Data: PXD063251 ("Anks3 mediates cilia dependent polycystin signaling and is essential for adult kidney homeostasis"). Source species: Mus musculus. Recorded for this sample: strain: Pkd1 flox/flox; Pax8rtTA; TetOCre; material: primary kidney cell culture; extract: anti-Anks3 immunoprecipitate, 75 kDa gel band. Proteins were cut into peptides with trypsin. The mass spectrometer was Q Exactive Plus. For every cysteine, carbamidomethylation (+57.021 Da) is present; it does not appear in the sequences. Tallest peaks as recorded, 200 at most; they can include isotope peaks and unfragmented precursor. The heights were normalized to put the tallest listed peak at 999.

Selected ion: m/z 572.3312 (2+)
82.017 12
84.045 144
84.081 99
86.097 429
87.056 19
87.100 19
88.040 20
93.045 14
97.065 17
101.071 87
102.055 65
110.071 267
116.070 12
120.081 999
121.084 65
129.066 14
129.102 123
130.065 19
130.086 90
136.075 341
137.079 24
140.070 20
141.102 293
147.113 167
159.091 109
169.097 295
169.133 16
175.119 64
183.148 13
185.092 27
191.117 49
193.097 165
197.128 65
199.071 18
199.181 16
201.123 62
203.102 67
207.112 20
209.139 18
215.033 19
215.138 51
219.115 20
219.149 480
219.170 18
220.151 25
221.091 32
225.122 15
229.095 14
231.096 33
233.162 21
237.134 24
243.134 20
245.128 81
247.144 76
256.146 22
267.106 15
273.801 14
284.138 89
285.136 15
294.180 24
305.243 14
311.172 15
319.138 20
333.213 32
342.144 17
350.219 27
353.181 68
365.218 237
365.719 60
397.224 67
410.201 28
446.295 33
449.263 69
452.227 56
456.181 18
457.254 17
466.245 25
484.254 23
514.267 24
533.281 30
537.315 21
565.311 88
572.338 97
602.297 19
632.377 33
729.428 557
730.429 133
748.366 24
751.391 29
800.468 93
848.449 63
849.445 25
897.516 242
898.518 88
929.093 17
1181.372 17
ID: FVPAPWLSVK
Probability: 99%
Elemental formula: C58H86N12O12
Calculated monoisotopic mass: 1142.6488 Da
Intensity explained: 68%
Bond coverage: 7 of 9
Measured neutral mass: 1142.648 Da
Peptide ends: one end was not made by the enzyme
Peak labels: 147.113 = y1 +K, 333.213 = y3 +SV, 446.295 = y4 +L, 632.377 = y5 +W, 729.428 = y6 +P, 365.218 = y6(2+), 800.468 = y7 +A, 897.516 = y8 +P, 449.263 = y8(2+), 247.144 = b2 +FV, 129.102 = y1-H2O, 130.086 = y1-NH3, 397.224 = b4-H2O, 219.149 = a2, 141.102 = internal-PA-CO, 169.097 = internal-PA, 169.133 = internal-VP-CO, 197.128 = internal-VP, 201.123 = internal-LS, 256.146 = internal-PW-CO, 284.138 = internal-PW, 452.227 = internal-PAPW, 484.254 = internal-PWLS, 565.311 = internal-PAPWL, 84.081 = imm. K-NH3, 86.097 = imm. L/I, 120.081 = imm. F, 159.091 = imm. W, 87.100 = imm. L/I M+1, 121.084 = imm. F M+1, 220.151 = a2 M+1, 365.719 = y6(2+) M+1, 730.429 = y6 M+1, 898.518 = y8 M+1